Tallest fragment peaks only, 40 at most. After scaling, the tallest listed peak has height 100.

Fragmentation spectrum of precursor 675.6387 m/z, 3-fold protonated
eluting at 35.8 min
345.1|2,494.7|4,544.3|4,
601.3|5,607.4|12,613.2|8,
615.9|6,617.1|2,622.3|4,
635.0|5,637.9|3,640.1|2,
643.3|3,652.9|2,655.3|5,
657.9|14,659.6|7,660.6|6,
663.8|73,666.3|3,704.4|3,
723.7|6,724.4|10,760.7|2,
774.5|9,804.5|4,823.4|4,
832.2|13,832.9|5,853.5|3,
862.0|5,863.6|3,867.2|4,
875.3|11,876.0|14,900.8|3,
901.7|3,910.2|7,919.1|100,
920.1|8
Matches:
* STSSDTSEELNSQD(+57.02)SPRK: 30%
* STSSDTSEELNSQDSPRK(+57.02): 30%
* another sequence or form: 40%
Observed mass: 2023.894 Da
Assigned peaks for the leading candidate: 919.1 is y16++; 832.2 is y14++; 875.3 is y15++; 774.5 is y13++; 615.9 is y10++; 666.3 is b7; 345.1 is b4-H2O

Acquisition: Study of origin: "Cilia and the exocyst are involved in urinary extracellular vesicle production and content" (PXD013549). This sample is of Canis lupus familiaris origin. Recorded for this sample: strain: MDCK; material: extracellular vesicles from conditioned medium; medium: MEM with 5% exosome-depleted FBS; extract: ultracentrifugation pellet, tryptic digest. Digestion enzyme: trypsin. Analysis was carried out on LTQ Orbitrap Elite. Fragment m/z values are accurate only to about 0.5.